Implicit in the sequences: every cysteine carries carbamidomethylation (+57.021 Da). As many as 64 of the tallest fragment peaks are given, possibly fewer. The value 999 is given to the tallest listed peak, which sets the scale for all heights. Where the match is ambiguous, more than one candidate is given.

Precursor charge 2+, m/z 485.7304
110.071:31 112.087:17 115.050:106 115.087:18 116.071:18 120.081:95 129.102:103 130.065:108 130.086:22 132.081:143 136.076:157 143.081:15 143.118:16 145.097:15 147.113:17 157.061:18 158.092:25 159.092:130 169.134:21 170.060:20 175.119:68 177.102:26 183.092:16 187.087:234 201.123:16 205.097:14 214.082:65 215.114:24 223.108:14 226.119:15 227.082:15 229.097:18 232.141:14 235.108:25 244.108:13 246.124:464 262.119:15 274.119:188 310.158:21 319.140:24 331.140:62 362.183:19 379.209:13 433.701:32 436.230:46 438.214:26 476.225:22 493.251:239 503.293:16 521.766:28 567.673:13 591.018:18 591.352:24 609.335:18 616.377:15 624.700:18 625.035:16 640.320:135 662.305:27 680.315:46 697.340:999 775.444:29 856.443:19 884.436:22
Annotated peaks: 112.087 [Imm-R-NH3] | 115.050 [internal GG] | 120.081 [Imm-F] | 158.092 [y1-NH3] | 159.092 [Imm-W] | 175.119 [y1] | 177.102 [internal GF-CO] | 205.097 [internal GF] | 215.114 [y2-NH3] | 232.141 [y2] | 244.108 [internal WG] | 246.124 [a2] | 262.119 [internal GFG] | 274.119 [b2] | 319.140 [internal GFGG] | 331.140 [b3] | 362.183 [y3-NH3] | 379.209 [y3] | 433.701 [y8-NH3^2] | 436.230 [y4] | 476.225 [y5-NH3] | 493.251 [y5] | 640.320 [y6] | 680.315 [y7-NH3] | 697.340 [y7]
Likeliest peptide: SWGFGGFGR - 99%
Chemical formula: C46H59N13O11 | Calculated monoisotopic mass: 969.4457 Da | Precursor error: +0.6 ppm | Precursor neutral mass: 969.446 Da

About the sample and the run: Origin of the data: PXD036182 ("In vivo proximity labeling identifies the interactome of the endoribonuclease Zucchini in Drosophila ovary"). Taxon: Drosophila melanogaster. The sample: material: ovary; genotype: transgenic Zucchini-TurboID; treatment: bait: Zucchini-TurboID; extract: streptavidin-enriched biotinylated peptides. Proteolysis: trypsin. The fragmentation method was HCD, and the measurements were made on Orbitrap Eclipse.